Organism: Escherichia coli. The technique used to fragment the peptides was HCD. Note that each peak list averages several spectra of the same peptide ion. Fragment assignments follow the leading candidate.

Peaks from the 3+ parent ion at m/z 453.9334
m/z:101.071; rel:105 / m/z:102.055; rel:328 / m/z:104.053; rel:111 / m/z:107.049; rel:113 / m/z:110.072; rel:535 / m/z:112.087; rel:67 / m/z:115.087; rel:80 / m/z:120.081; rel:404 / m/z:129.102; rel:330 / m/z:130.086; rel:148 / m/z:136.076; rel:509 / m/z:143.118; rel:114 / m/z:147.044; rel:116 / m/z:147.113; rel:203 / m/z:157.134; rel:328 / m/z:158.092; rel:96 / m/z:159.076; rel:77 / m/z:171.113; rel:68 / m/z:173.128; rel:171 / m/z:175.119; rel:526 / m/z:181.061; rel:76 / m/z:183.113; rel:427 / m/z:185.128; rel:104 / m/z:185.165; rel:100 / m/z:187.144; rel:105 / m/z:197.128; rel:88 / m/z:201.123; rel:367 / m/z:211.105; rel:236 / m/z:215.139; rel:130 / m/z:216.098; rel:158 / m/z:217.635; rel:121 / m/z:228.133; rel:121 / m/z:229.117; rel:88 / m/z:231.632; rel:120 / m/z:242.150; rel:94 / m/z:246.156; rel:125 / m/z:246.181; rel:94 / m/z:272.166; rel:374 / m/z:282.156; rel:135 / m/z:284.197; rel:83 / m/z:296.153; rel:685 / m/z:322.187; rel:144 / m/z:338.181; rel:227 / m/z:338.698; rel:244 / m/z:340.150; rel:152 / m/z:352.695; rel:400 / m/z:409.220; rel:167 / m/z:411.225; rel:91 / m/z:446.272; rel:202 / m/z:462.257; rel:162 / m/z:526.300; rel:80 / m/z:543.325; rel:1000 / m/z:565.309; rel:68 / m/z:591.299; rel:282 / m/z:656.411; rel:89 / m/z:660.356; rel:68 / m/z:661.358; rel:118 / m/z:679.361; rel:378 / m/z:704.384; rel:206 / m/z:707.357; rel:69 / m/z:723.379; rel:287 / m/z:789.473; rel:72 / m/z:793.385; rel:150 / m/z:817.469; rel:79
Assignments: y5 at 543.33, b5²⁺ at 296.15, Imm-H at 110.07, y1 at 175.12, b6²⁺ at 352.70, y5²⁺ at 272.17, Imm-E at 102.06, b5 at 591.30, b6 at 704.38, y4 at 446.27, b4 at 462.26, b4²⁺ at 231.63, y1-NH3 at 158.09, y6 at 656.41, y5-NH3 at 526.30, b7 at 817.47, a7 at 789.47, Imm-R-NH3 at 112.09
First choice: ARPHELLPGTLR (0.99)
Mods: none; Elemental formula: C60H102N20O16; Intensity explained: 41%; Protein: Epoxyqueuosine reductase (queG, P39288); Location: 63-74